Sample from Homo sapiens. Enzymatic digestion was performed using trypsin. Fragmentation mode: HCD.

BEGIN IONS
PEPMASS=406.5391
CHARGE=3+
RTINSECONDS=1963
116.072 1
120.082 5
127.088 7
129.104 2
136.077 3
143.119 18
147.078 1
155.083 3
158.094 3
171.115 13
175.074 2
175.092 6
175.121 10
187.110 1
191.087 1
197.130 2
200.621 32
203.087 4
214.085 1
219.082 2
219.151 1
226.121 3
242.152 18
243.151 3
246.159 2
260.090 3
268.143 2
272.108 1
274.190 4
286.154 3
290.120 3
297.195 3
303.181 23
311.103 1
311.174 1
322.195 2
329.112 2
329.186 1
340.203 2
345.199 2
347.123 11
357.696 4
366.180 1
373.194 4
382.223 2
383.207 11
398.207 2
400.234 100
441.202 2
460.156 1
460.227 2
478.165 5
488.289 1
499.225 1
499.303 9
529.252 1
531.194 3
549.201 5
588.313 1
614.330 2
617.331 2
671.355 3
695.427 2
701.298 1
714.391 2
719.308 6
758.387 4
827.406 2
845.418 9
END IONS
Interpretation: AVAMSSGDVPGAR
Certainty: firm
Modified residues: none | Calculated mass: 1216.5870 Da | Precursor mass error: +6.9 ppm | Bond coverage: 11 of 12 | Protein match: Autoimmune regulator (AIRE, O43918) | Order taken from the database: A1-V2
Peak annotations: internal-PG-CO (127.088) | a(2) (143.119) | internal-SS-CO (147.078) | internal-PG (155.083) | y(1)-NH3 (158.094) | b(2) (171.115) | internal-SS (175.074) | internal-AM-CO (175.092) | y(1) (175.121) | internal-MS-CO (191.087) | internal-VP (197.130) | y(4)++ (200.621) | internal-AM (203.087) | internal-MS (219.082) | internal-PGA (226.121) | b(3) (242.152) | y(2) (246.159) | internal-SGD (260.090) | internal-AMS-H2O (272.108) | y(3)-NH3 (286.154) | internal-AMS (290.120) | y(3) (303.181) | a(4) (345.199) | internal-SSGD (347.123) | b(4) (373.194) | y(4)-H2O (382.223) | y(4)-NH3 (383.207) | y(4) (400.234) | b(5) (460.227) | y(5) (499.303) | b(6)-H2O (529.252) | y(6) (614.330) | y(7) (671.355) | b(8)-H2O (701.298) | b(8) (719.308) | y(8) (758.387) | y(9)-H2O (827.406) | y(9) (845.418)